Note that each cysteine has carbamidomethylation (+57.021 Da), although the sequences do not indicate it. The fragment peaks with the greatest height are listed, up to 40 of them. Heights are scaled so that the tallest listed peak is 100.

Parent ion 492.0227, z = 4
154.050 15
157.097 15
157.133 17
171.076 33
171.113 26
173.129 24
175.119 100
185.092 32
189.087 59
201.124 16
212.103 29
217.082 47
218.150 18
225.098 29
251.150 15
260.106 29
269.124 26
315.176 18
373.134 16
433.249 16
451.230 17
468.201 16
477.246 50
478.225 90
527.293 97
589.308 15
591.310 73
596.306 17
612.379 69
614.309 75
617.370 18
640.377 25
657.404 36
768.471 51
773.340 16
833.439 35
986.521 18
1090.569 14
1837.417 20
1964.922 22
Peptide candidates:
1) ERLQLKNPSATIHCVAK, probable, 90%
PTMs: only the fixed ones
Residues the ladder does not order: E1-Q4, N7-P8, S9-I12, C14-V15, A16-K17
Fragment ions: y2-NH3 at 201.124, y2 at 218.150, b2-NH3 at 269.124, b7-NH3 2+ at 433.249, HCVA internal at 468.201, y4 at 477.246, b4 at 527.293, a5 at 612.379, y5 at 614.309, b5 at 640.377, b6 at 768.471, y9 at 986.521

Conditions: Recorded for this sample: organism: Carassius carassius. Proteolysis: trypsin. Instrument | Q Exactive.